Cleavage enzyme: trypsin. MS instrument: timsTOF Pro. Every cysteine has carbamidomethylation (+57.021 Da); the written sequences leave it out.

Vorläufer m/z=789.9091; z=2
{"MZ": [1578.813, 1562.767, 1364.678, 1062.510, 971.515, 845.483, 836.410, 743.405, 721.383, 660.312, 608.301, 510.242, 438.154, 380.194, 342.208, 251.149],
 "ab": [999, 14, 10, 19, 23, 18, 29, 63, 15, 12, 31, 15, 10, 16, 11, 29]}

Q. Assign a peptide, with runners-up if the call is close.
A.
1) HIEEVLDPEWALK (confidence 99%)

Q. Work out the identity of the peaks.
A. [(251.149, "b2+"), (380.194, "b3+"), (608.301, "b5+"), (660.312, "b11++"), (721.383, "b6+"), (743.405, "y6+"), (836.410, "b7+"), (971.515, "y8+"), (1062.510, "b9+"), (1578.813, "parent+")]